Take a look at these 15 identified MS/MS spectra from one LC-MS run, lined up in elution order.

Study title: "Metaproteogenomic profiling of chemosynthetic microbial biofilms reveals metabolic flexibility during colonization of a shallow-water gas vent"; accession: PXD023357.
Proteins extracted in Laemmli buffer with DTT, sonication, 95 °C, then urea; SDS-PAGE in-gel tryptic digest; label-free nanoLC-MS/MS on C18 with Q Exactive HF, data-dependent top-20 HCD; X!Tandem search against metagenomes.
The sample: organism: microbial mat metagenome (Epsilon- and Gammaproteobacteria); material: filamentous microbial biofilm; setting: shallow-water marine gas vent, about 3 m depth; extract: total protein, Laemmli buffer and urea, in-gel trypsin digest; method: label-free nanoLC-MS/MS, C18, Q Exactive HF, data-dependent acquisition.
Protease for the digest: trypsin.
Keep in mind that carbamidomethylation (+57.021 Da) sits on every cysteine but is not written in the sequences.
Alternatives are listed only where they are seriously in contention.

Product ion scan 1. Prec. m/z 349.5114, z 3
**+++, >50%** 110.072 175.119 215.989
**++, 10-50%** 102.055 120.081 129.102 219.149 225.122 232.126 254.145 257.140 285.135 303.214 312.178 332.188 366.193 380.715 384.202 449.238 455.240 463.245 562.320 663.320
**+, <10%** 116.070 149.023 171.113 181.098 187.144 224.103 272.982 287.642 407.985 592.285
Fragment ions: 175.119 (y1) | 303.214 (y2) | 463.245 (y3) | 232.126 (y3++) | 592.285 (y4) | 663.320 (y5) | 285.135 (b2) | 384.202 (b3) | 455.240 (b4) | 287.642 (y4-H2O++) | 366.193 (b3-H2O) | 257.140 (a2) | 171.113 (internal-VA) | 102.055 (imm. E) | 110.072 (imm. H) | 120.081 (imm. F)
ID: HFVAECKR
ID confidence: 99%
Mods: only the fixed ones; Formula: C45H71N15O12S

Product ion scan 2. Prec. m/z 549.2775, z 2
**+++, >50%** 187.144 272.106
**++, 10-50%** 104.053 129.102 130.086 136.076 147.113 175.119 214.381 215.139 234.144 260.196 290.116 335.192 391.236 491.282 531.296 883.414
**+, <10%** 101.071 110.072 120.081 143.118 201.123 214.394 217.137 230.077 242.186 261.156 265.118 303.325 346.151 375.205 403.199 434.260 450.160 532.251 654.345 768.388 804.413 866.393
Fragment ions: 147.113 (y1) | 234.144 (y2) | 335.192 (y3) | 434.260 (y4) | 491.282 (y5) | 654.345 (y6) | 768.388 (y7) | 883.414 (y8) | 215.139 (b2) | 129.102 (y1-H2O) | 130.086 (y1-NH3) | 866.393 (y8-NH3) | 187.144 (a2) | 201.123 (internal-VT) | 230.077 (internal-DN) | 450.160 (internal-DNYG) | 136.076 (imm. Y)
ID: TLDNYGVTSK
ID confidence: 99%
Mods: none; Formula: C47H76N12O18

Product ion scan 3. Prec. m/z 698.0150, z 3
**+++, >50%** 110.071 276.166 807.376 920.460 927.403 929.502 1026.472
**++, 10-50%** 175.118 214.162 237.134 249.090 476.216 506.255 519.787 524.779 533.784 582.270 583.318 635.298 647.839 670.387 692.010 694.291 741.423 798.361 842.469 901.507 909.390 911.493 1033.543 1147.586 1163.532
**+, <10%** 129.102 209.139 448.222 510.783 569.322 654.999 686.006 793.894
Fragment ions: 175.118 (y1) | 276.166 (y2) | 506.255 (y4) | 635.298 (y5) | 798.361 (y6) | 927.403 (y7) | 1026.472 (y8) | 1163.532 (y9) | 582.270 (y9++) | 654.999 (y17+++) | 670.387 (b6) | 741.423 (b7) | 842.469 (b8) | 929.502 (b9) | 533.784 (b10++) | 583.318 (b11++) | 647.839 (b12++) | 793.894 (b14++) | 909.390 (y7-H2O) | 911.493 (b9-H2O) | 524.779 (b10-H2O++) | 901.507 (a9) | 692.010 (p-H2O+++) | 209.139 (internal-HV-CO) | 237.134 (internal-HV) | 110.071 (imm. H)
ID: ERGITIATSHVEYETETR
ID confidence: 99%
Mods: none; Formula: C88H142N26O33

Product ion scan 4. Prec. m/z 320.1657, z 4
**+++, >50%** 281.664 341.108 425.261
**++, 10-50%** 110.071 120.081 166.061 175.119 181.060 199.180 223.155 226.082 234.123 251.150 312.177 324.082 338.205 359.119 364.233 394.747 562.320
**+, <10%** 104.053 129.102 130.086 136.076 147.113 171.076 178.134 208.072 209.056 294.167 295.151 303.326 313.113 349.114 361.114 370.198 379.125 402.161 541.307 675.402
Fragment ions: 175.119 (y1) | 312.177 (y2) | 425.261 (y3) | 562.320 (y4) | 281.664 (y4++) | 675.402 (y5) | 338.205 (y5++) | 394.747 (y6++) | 359.119 (b3) | 294.167 (y2-H2O) | 295.151 (y2-NH3) | 226.082 (b2-H2O) | 341.108 (b3-H2O) | 223.155 (internal-LH-CO) | 251.150 (internal-LH) | 361.114 (internal-NDM) | 364.233 (internal-LLH) | 104.053 (imm. M) | 110.071 (imm. H)
ID: ENDMLLHLHR
ID confidence: 99%
Mods: none; Formula: C54H88N18O16S

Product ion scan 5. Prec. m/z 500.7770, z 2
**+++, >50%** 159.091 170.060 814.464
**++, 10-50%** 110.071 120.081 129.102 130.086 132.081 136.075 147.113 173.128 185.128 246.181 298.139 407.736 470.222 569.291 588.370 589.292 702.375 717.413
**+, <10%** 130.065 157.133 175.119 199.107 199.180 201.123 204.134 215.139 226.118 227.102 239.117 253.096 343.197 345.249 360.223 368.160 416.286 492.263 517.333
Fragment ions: 147.113 (y1) | 246.181 (y2) | 345.249 (y3) | 416.286 (y4) | 517.333 (y5) | 588.370 (y6) | 717.413 (y7) | 814.464 (y8) | 407.736 (y8++) | 129.102 (y1-H2O) | 130.086 (y1-NH3) | 492.263 (p-NH3++) | 199.107 (internal-PE-CO) | 227.102 (internal-PE) | 298.139 (internal-PEA) | 343.197 (internal-ATAV) | 470.222 (internal-PEATA) | 569.291 (internal-PEATAV) | 159.091 (imm. W)
ID: WPEATAVVK
ID confidence: 99%
Mods: none; Formula: C47H73N11O13

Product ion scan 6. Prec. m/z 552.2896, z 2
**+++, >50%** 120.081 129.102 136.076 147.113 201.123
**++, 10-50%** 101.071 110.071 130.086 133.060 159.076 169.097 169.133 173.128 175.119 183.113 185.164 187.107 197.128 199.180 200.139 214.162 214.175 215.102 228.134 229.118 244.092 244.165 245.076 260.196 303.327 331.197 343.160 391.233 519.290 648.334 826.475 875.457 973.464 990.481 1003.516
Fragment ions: 147.113 (y1) | 244.165 (y2) | 391.233 (y3) | 519.290 (y4) | 648.334 (y5) | 875.457 (y7) | 990.481 (y8) | 229.118 (b2) | 343.160 (b3) | 129.102 (y1-H2O) | 130.086 (y1-NH3) | 973.464 (y8-NH3) | 201.123 (a2) | 101.071 (imm. Q) | 120.081 (imm. F)
ID: IDNLEQFPK
ID confidence: 99%
Mods: none; Formula: C50H78N12O16

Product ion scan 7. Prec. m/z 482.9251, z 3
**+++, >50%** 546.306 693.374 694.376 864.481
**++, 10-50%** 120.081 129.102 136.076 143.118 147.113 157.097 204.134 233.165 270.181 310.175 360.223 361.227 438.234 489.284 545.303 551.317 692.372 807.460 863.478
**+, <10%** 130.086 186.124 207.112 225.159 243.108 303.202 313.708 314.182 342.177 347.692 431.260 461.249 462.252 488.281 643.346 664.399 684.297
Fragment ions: 147.113 (y1) | 310.175 (y2) | 438.234 (y4) | 551.317 (y5) | 664.399 (y6) | 684.297 (b5) | 129.102 (y1-H2O) | 130.086 (y1-NH3) | 136.076 (imm. Y)
ID: YNKDYVLIGAYK
ID confidence: 90%
Mods: none; Formula: C69H103N15O19

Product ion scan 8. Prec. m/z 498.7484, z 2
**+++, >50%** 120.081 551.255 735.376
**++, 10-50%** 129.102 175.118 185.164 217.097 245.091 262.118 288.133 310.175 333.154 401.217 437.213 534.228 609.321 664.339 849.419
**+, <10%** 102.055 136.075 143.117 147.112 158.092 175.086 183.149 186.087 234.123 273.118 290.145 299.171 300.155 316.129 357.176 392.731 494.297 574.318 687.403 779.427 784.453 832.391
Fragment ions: 175.118 (y1) | 290.145 (y2) | 437.213 (y3) | 551.255 (y4) | 664.339 (y5) | 735.376 (y6) | 849.419 (y7) | 262.118 (b2) | 333.154 (b3) | 158.092 (y1-NH3) | 273.118 (y2-NH3) | 534.228 (y4-NH3) | 832.391 (y7-NH3) | 245.091 (b2-NH3) | 316.129 (b3-NH3) | 234.123 (a2) | 186.087 (internal-NA) | 299.171 (internal-NAL) | 120.081 (imm. F)
ID: FNALNFDR
ID confidence: 99%
Mods: none; Formula: C45H65N13O13

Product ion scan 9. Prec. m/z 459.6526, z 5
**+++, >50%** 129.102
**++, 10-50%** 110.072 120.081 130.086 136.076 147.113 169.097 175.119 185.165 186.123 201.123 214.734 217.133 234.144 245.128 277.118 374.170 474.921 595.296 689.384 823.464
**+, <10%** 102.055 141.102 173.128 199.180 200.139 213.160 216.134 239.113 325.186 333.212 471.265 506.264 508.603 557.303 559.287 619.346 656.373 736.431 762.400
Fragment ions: 147.113 (y1) | 234.144 (y2) | 333.212 (y3) | 689.384 (y6) | 474.921 (y12+++) | 762.400 (y13++) | 508.603 (y13+++) | 186.123 (b2) | 559.287 (b5) | 129.102 (y1-H2O) | 130.086 (y1-NH3) | 216.134 (y2-H2O) | 169.097 (b2-NH3) | 374.170 (internal-PFE) | 102.055 (imm. E) | 110.072 (imm. H) | 120.081 (imm. F)
ID: GKPFEVLTHLAM[Oxidation]HKDQIVSK
ID confidence: 90%
Mods: oxidation on M12; Formula: C103H168N28O29S

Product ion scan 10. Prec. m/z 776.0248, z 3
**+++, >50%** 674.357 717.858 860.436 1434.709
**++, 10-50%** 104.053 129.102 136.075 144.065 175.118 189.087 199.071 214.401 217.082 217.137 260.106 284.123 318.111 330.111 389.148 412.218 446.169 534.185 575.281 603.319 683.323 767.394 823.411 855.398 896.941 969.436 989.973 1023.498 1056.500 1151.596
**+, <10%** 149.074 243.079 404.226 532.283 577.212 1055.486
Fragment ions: 175.118 (y1) | 404.226 (y3) | 532.283 (y4) | 603.319 (y5) | 674.357 (y6) | 860.436 (y7) | 1023.498 (y8) | 1151.596 (y9) | 1434.709 (y12) | 717.858 (y12++) | 767.394 (y13++) | 896.941 (y15++) | 989.973 (y17++) | 1055.486 (y18++) | 217.082 (b2) | 534.185 (b5) | 199.071 (b2-H2O) | 330.111 (b3-H2O) | 189.087 (a2) | 260.106 (internal-MQ) | 284.123 (internal-PAD) | 318.111 (internal-MGE) | 389.148 (internal-EMQ) | 412.218 (internal-PADK) | 446.169 (internal-GEMQ) | 575.281 (internal-PADKY) | 104.053 (imm. M) | 136.075 (imm. Y)
ID: DTMGEMQVPADKYWAAQTQR
ID confidence: 99%
Mods: none; Formula: C99H152N28O33S2

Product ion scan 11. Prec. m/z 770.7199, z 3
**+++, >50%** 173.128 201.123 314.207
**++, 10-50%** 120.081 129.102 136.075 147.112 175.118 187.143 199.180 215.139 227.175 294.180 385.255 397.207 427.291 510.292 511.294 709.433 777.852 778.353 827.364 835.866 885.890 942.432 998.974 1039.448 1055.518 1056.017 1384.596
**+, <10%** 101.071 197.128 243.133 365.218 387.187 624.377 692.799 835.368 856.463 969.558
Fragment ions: 147.112 (y1) | 294.180 (y2) | 365.218 (y3) | 827.364 (y7) | 1039.448 (y9) | 1384.596 (y12) | 692.799 (y12++) | 777.852 (y14++) | 835.368 (y15++) | 885.890 (y16++) | 942.432 (y17++) | 998.974 (y18++) | 1055.518 (y19++) | 201.123 (b2) | 314.207 (b3) | 427.291 (b4) | 129.102 (y1-H2O) | 173.128 (a2) | 187.143 (internal-IT-CO) | 197.128 (internal-IT-H2O) | 199.180 (internal-LI-CO) | 215.139 (internal-IT) | 227.175 (internal-LI) | 387.187 (internal-ITDG) | 120.081 (imm. F) | 778.353 (y14++ isotope) | 835.866 (y15++ isotope) | 1056.017 (y19++ isotope)
ID: TVLIITDGIGCKPDSTCNAFK
ID confidence: 99%
Mods: only the fixed ones; Formula: C99H164N26O33S2

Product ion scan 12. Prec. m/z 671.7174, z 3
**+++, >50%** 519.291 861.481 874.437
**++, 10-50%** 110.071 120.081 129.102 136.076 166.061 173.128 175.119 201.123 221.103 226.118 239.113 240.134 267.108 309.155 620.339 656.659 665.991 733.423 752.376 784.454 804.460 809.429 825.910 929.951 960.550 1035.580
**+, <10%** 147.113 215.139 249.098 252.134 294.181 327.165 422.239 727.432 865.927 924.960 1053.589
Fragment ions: 147.113 (y1) | 294.181 (y2) | 422.239 (y4) | 519.291 (y5) | 620.339 (y6) | 733.423 (y7) | 804.460 (y8) | 861.481 (y9) | 960.550 (y10) | 727.432 (b7) | 784.454 (b8) | 1053.589 (b11) | 129.102 (y1-H2O) | 240.134 (b2-H2O) | 1035.580 (b11-H2O) | 173.128 (internal-VT-CO) | 201.123 (internal-VT) | 215.139 (internal-IT) | 226.118 (internal-GPA) | 327.165 (internal-GPAT) | 120.081 (imm. F)
ID: EKGVTVIGPATVGAITPGAFK
ID confidence: 99%
Mods: none; Formula: C92H153N23O27

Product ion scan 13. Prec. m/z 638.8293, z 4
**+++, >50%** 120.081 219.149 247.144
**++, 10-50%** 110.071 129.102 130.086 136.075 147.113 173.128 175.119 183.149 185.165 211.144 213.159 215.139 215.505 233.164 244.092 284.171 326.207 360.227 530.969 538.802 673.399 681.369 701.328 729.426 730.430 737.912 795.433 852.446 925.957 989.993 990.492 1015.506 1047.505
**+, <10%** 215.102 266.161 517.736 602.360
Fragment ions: 147.113 (y1) | 284.171 (y2) | 681.369 (y11++) | 737.912 (y12++) | 852.446 (y14++) | 925.957 (y15++) | 989.993 (y17++) | 1047.505 (y18++) | 247.144 (b2) | 360.227 (b3) | 129.102 (y1-H2O) | 130.086 (y1-NH3) | 266.161 (y2-H2O) | 1015.506 (y18-CH4SO++) | 219.149 (a2) | 185.165 (internal-VI-CO) | 213.159 (internal-VI) | 215.102 (internal-VD) | 244.092 (internal-DGA) | 110.071 (imm. H) | 120.081 (imm. F) | 136.075 (imm. Y) | 990.492 (y17++ isotope)
ID: FVIVDGAM[Oxidation]NDLLRPSLYNAYHK
ID confidence: 99%
Mods: oxidation on M8; Formula: C116H178N30O33S

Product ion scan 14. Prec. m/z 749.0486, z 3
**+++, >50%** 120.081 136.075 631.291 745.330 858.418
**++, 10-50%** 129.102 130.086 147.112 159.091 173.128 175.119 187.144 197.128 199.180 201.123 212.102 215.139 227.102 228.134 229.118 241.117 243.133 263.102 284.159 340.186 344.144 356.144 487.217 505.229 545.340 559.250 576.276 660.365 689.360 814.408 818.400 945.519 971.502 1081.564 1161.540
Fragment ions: 147.112 (y1) | 631.291 (y5) | 745.330 (y6) | 858.418 (y7) | 971.502 (y8) | 576.276 (b6) | 689.360 (b7) | 818.400 (b8) | 1161.540 (b11) | 129.102 (y1-H2O) | 130.086 (y1-NH3) | 559.250 (b6-NH3) | 201.123 (internal-ID-CO) | 212.102 (internal-NP) | 215.139 (internal-IE-CO) | 227.102 (internal-PE) | 228.134 (internal-NI) | 229.118 (internal-ID) | 243.133 (internal-IE) | 344.144 (internal-IDD) | 356.144 (internal-PEE) | 120.081 (imm. F)
ID: FGGSNIIEIDDLIINPEEEK
ID confidence: 90%
Mods: none; Formula: C99H157N23O36

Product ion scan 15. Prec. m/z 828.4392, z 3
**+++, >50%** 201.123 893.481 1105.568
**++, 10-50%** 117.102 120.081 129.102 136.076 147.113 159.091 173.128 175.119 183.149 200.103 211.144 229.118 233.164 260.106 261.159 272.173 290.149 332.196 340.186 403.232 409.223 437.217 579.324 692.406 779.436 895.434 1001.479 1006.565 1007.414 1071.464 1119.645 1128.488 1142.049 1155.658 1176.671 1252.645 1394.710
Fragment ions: 175.119 (y1) | 409.223 (y3) | 579.324 (y5) | 692.406 (y6) | 779.436 (y7) | 893.481 (y8) | 1006.565 (y9) | 1119.645 (y10) | 1176.671 (y11) | 260.106 (b2) | 340.186 (internal-PIE) | 136.076 (imm. Y)
ID: VCPIETPEGPNIGLINSLAVYAR
ID confidence: 90%
Mods: only the fixed ones; Formula: C110H179N29O34S